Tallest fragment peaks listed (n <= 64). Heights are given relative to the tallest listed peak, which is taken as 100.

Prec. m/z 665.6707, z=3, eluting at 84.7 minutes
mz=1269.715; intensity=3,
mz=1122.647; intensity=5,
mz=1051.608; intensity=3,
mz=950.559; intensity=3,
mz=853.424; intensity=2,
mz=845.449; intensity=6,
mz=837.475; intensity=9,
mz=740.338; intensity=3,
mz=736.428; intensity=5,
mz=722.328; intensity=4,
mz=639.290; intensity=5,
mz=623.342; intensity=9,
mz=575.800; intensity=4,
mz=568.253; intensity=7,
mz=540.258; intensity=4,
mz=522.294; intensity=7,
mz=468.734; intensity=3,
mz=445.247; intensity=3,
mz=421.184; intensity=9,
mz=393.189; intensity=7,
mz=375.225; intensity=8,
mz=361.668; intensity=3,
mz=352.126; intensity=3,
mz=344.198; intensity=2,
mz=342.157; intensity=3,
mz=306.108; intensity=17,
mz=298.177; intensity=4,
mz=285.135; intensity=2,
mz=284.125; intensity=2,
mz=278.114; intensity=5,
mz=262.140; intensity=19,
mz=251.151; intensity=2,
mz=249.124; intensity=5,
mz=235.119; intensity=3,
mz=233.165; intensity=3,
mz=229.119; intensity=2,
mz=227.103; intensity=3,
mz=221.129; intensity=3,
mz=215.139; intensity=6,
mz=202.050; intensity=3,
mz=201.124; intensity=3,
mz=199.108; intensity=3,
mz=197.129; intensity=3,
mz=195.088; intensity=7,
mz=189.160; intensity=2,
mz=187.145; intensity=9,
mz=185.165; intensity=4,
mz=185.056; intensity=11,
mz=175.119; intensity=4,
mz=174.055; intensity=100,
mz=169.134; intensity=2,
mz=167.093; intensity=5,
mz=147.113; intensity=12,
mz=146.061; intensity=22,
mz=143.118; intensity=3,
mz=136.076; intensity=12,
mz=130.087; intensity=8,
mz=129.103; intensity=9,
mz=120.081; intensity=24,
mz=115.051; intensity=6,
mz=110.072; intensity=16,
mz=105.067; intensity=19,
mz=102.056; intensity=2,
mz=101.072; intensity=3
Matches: {"SW(diox)PEGHFATITLTFIDK": "highly likely"}
Formula: C93H135N21O28
Monoisotopic mass: 1993.9785 Da
Intensity explained: 40%
Backbone bonds with an ion: 12 of 16
Organism: Homo sapiens
Order not fixed by the main ion series: S1-W2, P3-H6
Peak assignments:
147.113 y1
262.140 y2
375.225 y3
522.294 y4
623.342 y5
736.428 y6
837.475 y7
950.559 y8
1051.608 y9
1122.647 y10
1269.715 y11
845.449 y15²⁺
306.108 b2
129.103 y1-H2O
130.087 y1-NH3
278.114 a2
284.125 internal-PEG
342.157 internal-GHF
421.184 internal-PEGH
568.253 internal-PEGHF
639.290 internal-PEGHFA
102.056 imm(E)
110.072 imm(H)
120.081 imm(F)

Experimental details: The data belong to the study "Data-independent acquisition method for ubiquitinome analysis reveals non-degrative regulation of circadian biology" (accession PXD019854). The biological material was derived from Homo sapiens. Sample details: strain: U2OS; material: cells; treatment: MG132 (proteasome inhibitor); dose: 10 µM; time: 4 h; medium: DMEM with 10% fetal bovine serum; extract: diGly (K-ε-GG) antibody enrichment; fraction: pool P1. Proteolytic enzyme: trypsin. Precursors were fragmented using HCD; instrument: Q Exactive.